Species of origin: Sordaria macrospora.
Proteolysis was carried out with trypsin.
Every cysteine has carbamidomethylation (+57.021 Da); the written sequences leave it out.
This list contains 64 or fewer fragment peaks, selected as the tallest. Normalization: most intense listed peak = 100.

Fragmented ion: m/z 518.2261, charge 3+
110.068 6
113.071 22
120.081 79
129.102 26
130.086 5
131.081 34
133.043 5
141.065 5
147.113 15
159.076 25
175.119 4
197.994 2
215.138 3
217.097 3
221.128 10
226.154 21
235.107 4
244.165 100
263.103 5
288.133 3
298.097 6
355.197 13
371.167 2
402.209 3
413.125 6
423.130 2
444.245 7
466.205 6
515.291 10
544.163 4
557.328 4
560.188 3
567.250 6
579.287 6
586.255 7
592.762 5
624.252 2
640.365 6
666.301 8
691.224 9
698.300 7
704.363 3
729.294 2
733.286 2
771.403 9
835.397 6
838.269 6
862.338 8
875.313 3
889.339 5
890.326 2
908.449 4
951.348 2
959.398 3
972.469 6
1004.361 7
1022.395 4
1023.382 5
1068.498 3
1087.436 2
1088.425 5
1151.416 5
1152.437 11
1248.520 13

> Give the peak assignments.
imm F 120.081
y1-H2O 129.102
y1-NH3 130.086
a2 131.081
imm C(cam) 133.043
b2-H2O 141.065
y1 147.113
b2 159.076
y2-H2O 226.154
internal FD-CO 235.107
y2 244.165
internal FD 263.103
b3-H2O 288.133
internal CH 298.097
y3-H2O 355.197
internal DCH 413.125
internal FDC 423.130
y4 444.245
internal DCHM 544.163
y5 557.328
internal FDCH 560.188
y6-CH4SO 640.365
y6 704.363
y7-CH4SO 771.403
y7 835.397
y8 972.469
y9-CH4SO 1068.498

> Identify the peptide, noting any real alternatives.
GTFDCHMM[Oxidation]IAEPK (0.95)

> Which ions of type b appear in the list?
b2.

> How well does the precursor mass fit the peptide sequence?
theoretical_mz=518.2246; error=+2.9 ppm.

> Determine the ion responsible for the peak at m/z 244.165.
mz=244.165; ion=y2; description=the last 2 residues (PK), charge 1+